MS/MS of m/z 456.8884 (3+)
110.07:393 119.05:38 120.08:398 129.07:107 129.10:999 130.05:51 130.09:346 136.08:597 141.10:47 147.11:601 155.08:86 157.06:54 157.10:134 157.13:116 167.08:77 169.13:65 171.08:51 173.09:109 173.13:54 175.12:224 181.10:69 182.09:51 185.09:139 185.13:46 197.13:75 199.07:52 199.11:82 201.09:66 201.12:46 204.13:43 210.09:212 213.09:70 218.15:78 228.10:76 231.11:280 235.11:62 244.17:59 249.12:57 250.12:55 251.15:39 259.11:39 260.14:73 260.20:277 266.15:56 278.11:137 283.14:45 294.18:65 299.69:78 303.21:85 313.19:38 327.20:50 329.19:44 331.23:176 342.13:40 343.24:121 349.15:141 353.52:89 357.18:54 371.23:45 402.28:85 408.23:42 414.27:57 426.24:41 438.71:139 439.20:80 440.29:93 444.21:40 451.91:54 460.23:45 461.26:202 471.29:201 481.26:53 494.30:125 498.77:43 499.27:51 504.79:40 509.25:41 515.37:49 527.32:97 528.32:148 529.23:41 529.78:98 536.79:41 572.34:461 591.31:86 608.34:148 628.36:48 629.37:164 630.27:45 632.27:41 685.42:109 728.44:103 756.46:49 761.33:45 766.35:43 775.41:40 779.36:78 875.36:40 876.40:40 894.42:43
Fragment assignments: 147.11 y1; 260.20 y2; 331.23 y3; 494.30 y4; 608.34 y5; 260.14 b2; 460.23 b4; 632.27 b6; 875.36 b8; 129.10 y1-18; 130.09 y1-17; 591.31 y5-17; 349.15 int NYA; 444.21 int KAED; 136.08 imm. Y
Sequence: MKAEDGENYAIK (prob. 99%)
Calculated mass: 1367.6391 Da | Precursor mass error: +3.1 ppm | Explained intensity: 33% | Bond coverage: 8 of 11 | Protein: Tubulin-specific chaperone A (Tbca, P48428) | Position in protein: 40-51 | Precursor neutral mass: 1367.643 Da | Order not fixed by the main ion series: M1-K2, A3-E4, D5-G6

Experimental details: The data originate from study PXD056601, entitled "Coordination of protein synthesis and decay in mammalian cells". The sample under study is from Mus musculus. Digestion of the proteins employed trypsin. Setup: Orbitrap Exploris 480, HCD.